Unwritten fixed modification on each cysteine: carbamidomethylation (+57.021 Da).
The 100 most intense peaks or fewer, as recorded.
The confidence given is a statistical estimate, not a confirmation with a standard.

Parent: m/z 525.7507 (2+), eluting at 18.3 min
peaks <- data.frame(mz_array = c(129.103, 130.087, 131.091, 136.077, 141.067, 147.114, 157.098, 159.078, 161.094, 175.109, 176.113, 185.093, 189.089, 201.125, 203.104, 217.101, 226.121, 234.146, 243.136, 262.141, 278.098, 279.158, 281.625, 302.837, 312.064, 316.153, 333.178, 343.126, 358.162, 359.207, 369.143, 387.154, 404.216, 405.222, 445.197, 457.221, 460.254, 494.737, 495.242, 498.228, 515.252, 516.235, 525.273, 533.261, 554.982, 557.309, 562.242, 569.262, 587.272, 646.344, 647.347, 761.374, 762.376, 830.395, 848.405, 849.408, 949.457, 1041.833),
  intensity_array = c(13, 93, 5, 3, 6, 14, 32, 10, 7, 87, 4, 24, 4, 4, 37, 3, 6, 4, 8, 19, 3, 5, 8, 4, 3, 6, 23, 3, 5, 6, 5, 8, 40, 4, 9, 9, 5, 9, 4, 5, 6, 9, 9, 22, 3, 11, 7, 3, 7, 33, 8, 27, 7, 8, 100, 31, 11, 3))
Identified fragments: 848.405 = y8 | 130.087 = y1-NH3 | 175.109 = a2 | 404.216 = y4 | 203.104 = b2 | 646.344 = y6 | 849.408 = y8 isotope | 761.374 = y7 | 185.093 = b2-H2O | 333.178 = y3 | 533.261 = y5 | 262.141 = y2 | 147.114 = y1 | 129.103 = y1-H2O | 949.457 = y9 | 445.197 = int SDLE | 516.235 = y5-NH3 | 243.136 = int LE | 647.347 = y6 isotope | 387.154 = b4-H2O | 830.395 = y8-H2O | 161.094 = int TS-CO | 762.376 = y7 isotope | 515.252 = y5-H2O | 316.153 = y3-NH3 | 131.091 = y1-NH3 isotope | 358.162 = int DLE | 189.089 = int TS | 405.222 = y4 isotope | 176.113 = a2 isotope
Ranking:
* TTSDLEAADK - 0.99
Modifications: none; Chemical formula: C42H71N11O20; Backbone bonds with an ion: 9 of 9; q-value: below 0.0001; Source protein: Nucleobindin-2 isoform X1 (LOC113493950, A0A7E5VHL9); Taxon: Trichoplusia ni; Precursor neutral mass: 1049.487 Da

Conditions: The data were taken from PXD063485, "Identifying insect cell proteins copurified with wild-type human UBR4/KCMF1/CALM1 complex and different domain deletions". Species sampled: Trichoplusia ni. Recorded for this sample: strain: High Five cells; material: purified recombinant human UBR4/KCMF1/CALM1 complex with copurified insect proteins; extract: HisTrap affinity and size-exclusion purification. Enzyme: trypsin. The fragmentation method was HCD, and the measurements were made on Orbitrap Exploris 480.